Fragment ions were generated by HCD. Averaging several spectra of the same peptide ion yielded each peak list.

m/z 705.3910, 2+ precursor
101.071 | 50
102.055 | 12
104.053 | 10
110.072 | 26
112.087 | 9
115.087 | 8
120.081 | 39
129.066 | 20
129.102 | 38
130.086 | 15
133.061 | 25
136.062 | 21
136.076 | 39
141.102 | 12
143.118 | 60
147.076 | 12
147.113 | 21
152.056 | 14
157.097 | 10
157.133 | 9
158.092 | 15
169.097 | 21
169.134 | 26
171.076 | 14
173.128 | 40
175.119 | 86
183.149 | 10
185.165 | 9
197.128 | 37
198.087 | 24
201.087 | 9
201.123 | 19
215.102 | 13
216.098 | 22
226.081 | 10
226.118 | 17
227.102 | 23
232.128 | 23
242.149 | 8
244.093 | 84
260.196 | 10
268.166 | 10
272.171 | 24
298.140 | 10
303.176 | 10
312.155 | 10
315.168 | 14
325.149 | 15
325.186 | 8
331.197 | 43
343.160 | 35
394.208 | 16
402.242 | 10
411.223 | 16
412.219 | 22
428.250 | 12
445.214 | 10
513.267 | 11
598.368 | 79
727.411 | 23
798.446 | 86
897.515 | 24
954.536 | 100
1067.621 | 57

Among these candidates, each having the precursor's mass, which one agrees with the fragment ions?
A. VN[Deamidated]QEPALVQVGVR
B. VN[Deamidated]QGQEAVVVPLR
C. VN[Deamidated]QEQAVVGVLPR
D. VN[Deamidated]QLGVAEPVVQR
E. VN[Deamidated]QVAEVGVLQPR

D, that is, VN[Deamidated]QLGVAEPVVQR.

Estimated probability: 99%
Matched peaks: 101.07 -> immonium Q; 102.06 -> immonium E; 112.09 -> immonium R-NH3; 158.09 -> y1-NH3; 175.12 -> y1; 215.10 -> b2; 298.14 -> internal-AEP; 303.18 -> y2; 315.17 -> a3; 325.15 -> b3-H2O; 343.16 -> b3; 402.24 -> y3; 513.27 -> b5; 598.37 -> y5; 727.41 -> y6; 798.45 -> y7; 897.52 -> y8; 954.54 -> y9; 1067.62 -> y10